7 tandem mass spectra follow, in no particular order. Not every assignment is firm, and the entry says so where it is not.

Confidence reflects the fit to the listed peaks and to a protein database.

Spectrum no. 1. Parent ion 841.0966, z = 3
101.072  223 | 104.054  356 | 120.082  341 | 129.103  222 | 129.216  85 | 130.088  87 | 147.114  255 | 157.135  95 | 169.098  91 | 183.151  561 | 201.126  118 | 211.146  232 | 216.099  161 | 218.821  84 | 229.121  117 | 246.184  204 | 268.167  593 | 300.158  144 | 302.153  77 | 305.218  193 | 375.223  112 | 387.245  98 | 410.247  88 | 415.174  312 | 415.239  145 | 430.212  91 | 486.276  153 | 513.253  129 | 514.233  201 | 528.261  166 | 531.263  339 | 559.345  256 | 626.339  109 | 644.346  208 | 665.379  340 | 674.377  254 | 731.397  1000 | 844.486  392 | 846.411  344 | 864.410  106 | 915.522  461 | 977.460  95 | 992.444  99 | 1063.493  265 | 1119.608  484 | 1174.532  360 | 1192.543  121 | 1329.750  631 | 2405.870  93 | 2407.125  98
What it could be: {"QTMAVISDMSQPLGFAIGN[Deamidated]ALEVK": "secure, 99%"}
Precursor error: +3.0 ppm
Protein: Pyrimidine-nucleoside phosphorylase (pdp, P39142)
Neutral mass: 2520.268 Da
Order not shown by the fragments: Q1-V5, S7-D8, S10-Q11, P12-L13, G14-F15, A20-L21
Annotated peaks:
y7: 731.40
y13: 1329.75
internal PLG: 268.17
internal PL-CO: 183.15
y11: 1119.61
y9: 915.52
y8: 844.49
b11-H2O: 1174.53
imm M: 104.05
b8: 846.41
imm F: 120.08
y13++: 665.38
b5: 531.26
b4-NH3: 415.17
y5: 559.35
y1: 147.11
y6: 674.38
internal PL: 211.15
a1: 101.07
y1-H2O: 129.10
b6: 644.35
y2: 246.18
b5-NH3: 514.23
internal SQ: 216.10
internal PLGFA: 486.28
internal MAVI: 415.24
internal N[Deamidated]AL: 300.16
b5-H2O: 513.25
b11: 1192.54
internal IS: 201.13
internal EV: 229.12
y3: 375.22
b6-H2O: 626.34
b9: 977.46
y1-NH3: 130.09

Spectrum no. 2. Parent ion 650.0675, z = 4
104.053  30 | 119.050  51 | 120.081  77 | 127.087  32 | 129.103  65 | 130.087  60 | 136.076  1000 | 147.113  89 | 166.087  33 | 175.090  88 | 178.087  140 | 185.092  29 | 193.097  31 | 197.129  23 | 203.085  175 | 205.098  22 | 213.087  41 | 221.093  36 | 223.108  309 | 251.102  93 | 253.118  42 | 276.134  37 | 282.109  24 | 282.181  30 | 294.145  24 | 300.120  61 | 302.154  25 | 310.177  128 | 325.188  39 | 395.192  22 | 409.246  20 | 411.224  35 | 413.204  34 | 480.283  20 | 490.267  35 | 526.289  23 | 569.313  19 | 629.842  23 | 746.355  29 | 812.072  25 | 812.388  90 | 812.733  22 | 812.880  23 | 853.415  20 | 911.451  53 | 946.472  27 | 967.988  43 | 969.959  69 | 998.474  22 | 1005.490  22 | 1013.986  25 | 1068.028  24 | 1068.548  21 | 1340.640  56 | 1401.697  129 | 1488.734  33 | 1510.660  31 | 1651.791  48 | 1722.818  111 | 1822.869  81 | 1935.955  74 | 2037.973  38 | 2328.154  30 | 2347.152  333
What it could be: {"YSPDSIIVVLTNPVDAMTYAVYK and a calcium ion in place of two protons (+37.947 Da), position not fixed by the fragments": "probable, 90%"}
Protein: Malate dehydrogenase (mdh, P49814)
Neutral mass: 2596.241 Da
Annotated peaks:
imm Y: 136.08
y21: 2347.15
a2: 223.11
internal AM: 203.09
y2: 310.18
b16: 1722.82
b2: 251.10
y14++: 812.39
y1: 147.11
internal AM-CO: 175.09
y1-H2O: 129.10
internal SPD: 300.12
y1-NH3: 130.09
y16++: 911.45
b15: 1651.79
y17++: 967.99
internal PD: 213.09
internal PDSI: 413.20
y13: 1510.66
imm M: 104.05
internal SP: 185.09
y8: 946.47
internal SPD-H2O: 282.11
y19++: 1068.03
internal PDSII: 526.29
internal PV: 197.13
y3: 409.25
y4: 480.28

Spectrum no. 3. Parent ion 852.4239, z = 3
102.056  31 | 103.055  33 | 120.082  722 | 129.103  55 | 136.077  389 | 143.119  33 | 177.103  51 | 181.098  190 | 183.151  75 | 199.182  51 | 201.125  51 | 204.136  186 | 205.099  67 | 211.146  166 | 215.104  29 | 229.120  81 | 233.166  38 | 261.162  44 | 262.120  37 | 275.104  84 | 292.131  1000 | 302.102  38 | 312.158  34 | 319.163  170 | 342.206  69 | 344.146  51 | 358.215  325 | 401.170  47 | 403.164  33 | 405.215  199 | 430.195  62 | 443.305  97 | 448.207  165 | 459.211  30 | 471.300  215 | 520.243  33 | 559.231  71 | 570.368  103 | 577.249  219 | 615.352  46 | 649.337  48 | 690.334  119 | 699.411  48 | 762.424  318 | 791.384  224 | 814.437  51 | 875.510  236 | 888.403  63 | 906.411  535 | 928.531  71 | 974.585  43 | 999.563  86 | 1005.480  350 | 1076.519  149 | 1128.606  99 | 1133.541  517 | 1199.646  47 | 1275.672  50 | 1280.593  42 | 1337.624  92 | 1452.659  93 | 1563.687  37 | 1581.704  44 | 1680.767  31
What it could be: {"YQIPLFIVEN[Deamidated]GFGAVDTLEEDGK": "secure, 99%"}
Precursor error: +0.8 ppm
Protein: Aryl-phospho-beta-D-glucosidase BglA (bglA, P42973)
Neutral mass: 2554.250 Da
Order not shown by the fragments: Y1-Q2, P4-L5, G22-K23
Annotated peaks:
b2: 292.13
imm F: 120.08
y8: 906.41
y11: 1133.54
imm Y: 136.08
y9: 1005.48
internal PLF: 358.22
b6: 762.42
b7: 875.51
y7: 791.38
y5: 577.25
internal IPLF: 471.30
b3: 405.22
y2: 204.14
y3: 319.16
internal IP: 211.15
y4: 448.21
y10: 1076.52
y6: 690.33
internal PLFIV: 570.37
y14: 1452.66
y13: 1337.62
b2-NH3: 275.10
internal VE: 229.12
internal IP-CO: 183.15
internal IVE: 342.21
internal GF: 205.10
y8-H2O: 888.40
y4-H2O: 430.20
y1-H2O: 129.10
internal GF-CO: 177.10
internal VE-CO: 201.13
internal VEN[Deamidated]: 344.15
b11: 1275.67
internal PLFIVE: 699.41
internal VEN[Deamidated]G: 401.17
b5: 615.35
internal LF: 261.16
y15: 1581.70
b8: 974.59
internal LF-CO: 233.17
internal EN[Deamidated]G: 302.10
y15-H2O: 1563.69
internal GFG: 262.12
imm E: 102.06
y16: 1680.77
internal DTLE: 459.21
internal VD: 215.10

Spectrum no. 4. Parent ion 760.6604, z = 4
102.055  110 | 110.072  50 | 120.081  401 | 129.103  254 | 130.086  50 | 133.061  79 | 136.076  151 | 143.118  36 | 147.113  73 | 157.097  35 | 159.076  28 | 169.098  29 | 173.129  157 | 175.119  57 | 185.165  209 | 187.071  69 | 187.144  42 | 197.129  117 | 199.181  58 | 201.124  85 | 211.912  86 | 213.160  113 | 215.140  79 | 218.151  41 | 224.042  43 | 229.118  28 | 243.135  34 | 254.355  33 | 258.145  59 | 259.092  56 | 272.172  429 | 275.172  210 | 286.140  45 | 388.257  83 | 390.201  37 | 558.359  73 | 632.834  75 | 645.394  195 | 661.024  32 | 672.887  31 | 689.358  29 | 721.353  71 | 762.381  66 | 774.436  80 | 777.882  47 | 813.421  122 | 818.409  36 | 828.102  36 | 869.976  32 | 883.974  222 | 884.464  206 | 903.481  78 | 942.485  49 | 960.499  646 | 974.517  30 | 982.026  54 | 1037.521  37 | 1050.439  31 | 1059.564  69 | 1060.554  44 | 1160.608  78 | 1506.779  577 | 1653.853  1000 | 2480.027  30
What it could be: {"VLKE[Methyl]ENIEHGTIEFIITVGEESGLIGAK": "outside chance, 25%", "VLKEE[Methyl]NIEHGTIEFIITVGEESGLIGAK": "outside chance, 25%", "VLKEENIE[Methyl]HGTIEFIITVGEESGLIGAK": "outside chance, 25%"}
The fragments leave the site open.
Neutral mass: 3038.612 Da
Annotated peaks (first sequence):
b14: 1653.85
y10: 960.50
b13: 1506.78
imm F: 120.08
y1-H2O: 129.10
b15++: 883.97
y3: 275.17
a2: 185.17
y7: 645.39
internal TI-H2O: 197.13
b2: 213.16
imm E: 102.06
y2-NH3: 201.12
y4: 388.26
y8: 774.44
internal TI: 215.14
y9: 903.48
y12: 1160.61
b11++: 632.83
y1: 147.11
y6: 558.36
internal GE: 187.07
y11: 1059.56
y3-NH3: 258.15
internal EE: 259.09
b17-H2O++: 982.03
imm H: 110.07
y1-NH3: 130.09
y10-H2O: 942.49
internal VGE: 286.14
b19-NH3++: 1060.55
internal TI-CO: 187.14
y2: 218.15
internal IEF: 390.20
b14-H2O++: 818.41
b22+++: 828.10
internal VG: 157.10
internal IE: 243.14
b17+++: 661.02
internal GT: 159.08

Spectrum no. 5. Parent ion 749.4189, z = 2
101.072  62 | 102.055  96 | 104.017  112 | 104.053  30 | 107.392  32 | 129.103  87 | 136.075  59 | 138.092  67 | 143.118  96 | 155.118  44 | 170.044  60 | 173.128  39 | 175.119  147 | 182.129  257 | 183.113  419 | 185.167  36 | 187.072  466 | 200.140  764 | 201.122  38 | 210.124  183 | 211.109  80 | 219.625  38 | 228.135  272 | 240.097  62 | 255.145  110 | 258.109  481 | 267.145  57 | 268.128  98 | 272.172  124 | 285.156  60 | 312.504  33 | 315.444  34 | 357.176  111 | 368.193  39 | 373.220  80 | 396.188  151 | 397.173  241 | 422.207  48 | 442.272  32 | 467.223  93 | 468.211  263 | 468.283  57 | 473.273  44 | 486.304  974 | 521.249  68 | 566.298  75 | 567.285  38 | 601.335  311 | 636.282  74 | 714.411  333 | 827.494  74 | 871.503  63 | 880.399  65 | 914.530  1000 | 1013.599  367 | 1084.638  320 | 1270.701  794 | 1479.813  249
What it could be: {"QVGEAVSILN[Deamidated]LTPR": "secure, 99%"}
Precursor error: +2.3 ppm
Protein: Large ribosomal subunit protein uL22 (rplV, P42060)
Neutral mass: 1496.823 Da
Order not shown by the fragments: Q1-V2
Annotated peaks:
y8: 914.53
y4: 486.30
y12: 1270.70
a2: 200.14
internal GEA: 258.11
internal GE: 187.07
internal SI-H2O: 183.11
y9: 1013.60
y6: 714.41
y10: 1084.64
y5: 601.34
b2: 228.14
b5-NH3: 468.21
b4-NH3: 397.17
b2-H2O: 210.12
b4-H2O: 396.19
y1: 175.12
y2: 272.17
internal VGEA: 357.18
y2-NH3: 255.15
b3-NH3: 268.13
imm E: 102.06
b5-H2O: 467.22
y3: 373.22
b2-NH3: 211.11
b6-H2O: 566.30
y7: 827.49
a1: 101.07
internal GEA-H2O: 240.10
b3: 285.16
b3-H2O: 267.15
internal SI-CO: 173.13
internal SI: 201.12

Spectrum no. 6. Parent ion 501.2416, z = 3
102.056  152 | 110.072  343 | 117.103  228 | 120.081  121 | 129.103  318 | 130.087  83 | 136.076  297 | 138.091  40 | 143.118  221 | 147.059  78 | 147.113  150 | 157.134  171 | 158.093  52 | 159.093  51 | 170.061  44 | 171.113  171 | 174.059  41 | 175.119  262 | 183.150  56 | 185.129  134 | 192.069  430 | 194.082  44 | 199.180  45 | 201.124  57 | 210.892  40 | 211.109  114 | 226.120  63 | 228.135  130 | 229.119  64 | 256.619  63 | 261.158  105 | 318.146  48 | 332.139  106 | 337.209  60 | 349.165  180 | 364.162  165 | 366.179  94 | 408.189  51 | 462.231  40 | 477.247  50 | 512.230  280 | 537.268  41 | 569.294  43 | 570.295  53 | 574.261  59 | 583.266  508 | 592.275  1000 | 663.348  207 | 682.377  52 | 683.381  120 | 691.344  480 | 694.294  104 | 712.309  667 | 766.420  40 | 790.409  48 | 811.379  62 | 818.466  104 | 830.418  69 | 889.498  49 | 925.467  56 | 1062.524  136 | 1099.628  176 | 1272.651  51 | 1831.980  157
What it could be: {"PEHIDVVEAYC[+71.0371]R": "probable, 90%"}
Protein: Aconitate hydratase A (citB, P09339)
Neutral mass: 1500.703 Da
Annotated peaks:
b5: 592.28
y5: 712.31
y4: 583.27
b6: 691.34
imm H: 110.07
imm Y: 136.08
y3: 512.23
y1: 175.12
a6: 663.35
y2: 349.17
b3: 364.16
imm E: 102.06
y2-NH3: 332.14
y5-H2O: 694.29
internal HID: 366.18
internal ID: 229.12
y3++: 256.62
y6: 811.38
b5-H2O: 574.26
internal ID-CO: 201.12
y1-NH3: 158.09
b4: 477.25
b7: 790.41

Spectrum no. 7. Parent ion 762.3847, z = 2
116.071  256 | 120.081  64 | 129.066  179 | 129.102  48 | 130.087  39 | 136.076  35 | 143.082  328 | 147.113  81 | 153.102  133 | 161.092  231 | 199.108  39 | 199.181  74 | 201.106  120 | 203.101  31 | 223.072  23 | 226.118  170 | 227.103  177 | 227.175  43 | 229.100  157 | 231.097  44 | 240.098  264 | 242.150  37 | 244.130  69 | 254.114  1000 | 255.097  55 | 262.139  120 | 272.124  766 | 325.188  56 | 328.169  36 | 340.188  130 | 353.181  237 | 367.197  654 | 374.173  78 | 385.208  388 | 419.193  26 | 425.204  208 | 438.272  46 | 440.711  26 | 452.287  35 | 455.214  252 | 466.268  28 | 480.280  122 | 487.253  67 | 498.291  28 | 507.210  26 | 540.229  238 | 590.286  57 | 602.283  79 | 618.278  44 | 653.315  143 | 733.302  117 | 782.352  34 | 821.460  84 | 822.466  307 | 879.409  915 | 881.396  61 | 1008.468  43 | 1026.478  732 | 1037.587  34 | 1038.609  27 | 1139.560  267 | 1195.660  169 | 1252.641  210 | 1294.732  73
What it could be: {"E[Methyl]QLIFPEIDYDK": "probable, 90%"}
Precursor error: -0.4 ppm
Protein: Large ribosomal subunit protein uL5 (rplE, P12877)
Neutral mass: 1522.755 Da
Order not shown by the fragments: E1-Q2
Annotated peaks:
b2-H2O: 254.11
y7: 879.41
b2: 272.12
y8: 1026.48
b3-H2O: 367.20
b3: 385.21
y9: 1139.56
a1: 116.07
internal PEID: 455.21
y4: 540.23
y10: 1252.64
y3: 425.20
internal PE: 227.10
y5: 653.32
internal PEI: 340.19
b4-H2O: 480.28
y2: 262.14
internal PEIDYD: 733.30
y1: 147.11
internal FPE: 374.17
internal LI-CO: 199.18
a2: 244.13
internal IFPE: 487.25
imm F: 120.08
b2-NH3: 255.10
y1-H2O: 129.10
internal PEIDY: 618.28
internal LI: 227.18
y8-H2O: 1008.47
internal PE-CO: 199.11
y1-NH3: 130.09
internal QL: 242.15
imm Y: 136.08
y6: 782.35
b4: 498.29
internal IDYD: 507.21

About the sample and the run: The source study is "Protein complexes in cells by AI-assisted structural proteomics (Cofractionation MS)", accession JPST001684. Sample organism: Bacillus subtilis subsp. subtilis str. 168. Enzymatic digestion was performed using trypsin. Data were collected on Q Exactive.